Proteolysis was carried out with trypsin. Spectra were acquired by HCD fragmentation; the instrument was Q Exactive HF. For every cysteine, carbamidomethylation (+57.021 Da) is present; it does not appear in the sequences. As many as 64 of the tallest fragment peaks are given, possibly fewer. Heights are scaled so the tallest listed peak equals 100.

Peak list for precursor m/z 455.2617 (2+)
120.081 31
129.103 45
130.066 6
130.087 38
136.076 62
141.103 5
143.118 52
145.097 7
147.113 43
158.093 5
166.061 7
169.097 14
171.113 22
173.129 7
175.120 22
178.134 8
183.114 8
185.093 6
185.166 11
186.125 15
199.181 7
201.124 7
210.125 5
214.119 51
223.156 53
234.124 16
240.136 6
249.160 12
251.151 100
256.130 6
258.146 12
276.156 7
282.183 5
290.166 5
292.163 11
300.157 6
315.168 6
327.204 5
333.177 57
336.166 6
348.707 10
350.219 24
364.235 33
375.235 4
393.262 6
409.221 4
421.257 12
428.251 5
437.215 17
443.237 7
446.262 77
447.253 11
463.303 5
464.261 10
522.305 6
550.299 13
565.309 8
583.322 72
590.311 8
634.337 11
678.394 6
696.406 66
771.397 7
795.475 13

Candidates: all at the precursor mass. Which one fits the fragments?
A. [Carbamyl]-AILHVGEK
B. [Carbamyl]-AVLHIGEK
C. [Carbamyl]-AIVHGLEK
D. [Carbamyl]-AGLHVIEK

(B)

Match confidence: 0.90
Peak labels: 129.10: y1-18; 130.09: y1-17; 143.12: internal IG-28; 147.11: y1; 171.11: internal IG; 186.13: a2; 214.12: b2; 223.16: internal LH-28; 251.15: internal LH; 258.15: y2-18; 276.16: y2; 292.16: y5^2+; 300.16: internal IGE; 315.17: y3-18; 327.20: b3; 333.18: y3; 348.71: y6^2+; 350.22: internal VLH; 364.24: internal LHI; 421.26: internal LHIG; 428.25: y4-18; 437.22: internal HIGE; 446.26: y4; 463.30: internal VLHI; 464.26: b4; 565.31: y5-18; 583.32: y5; 678.39: y6-18; 696.41: y6; 795.48: y7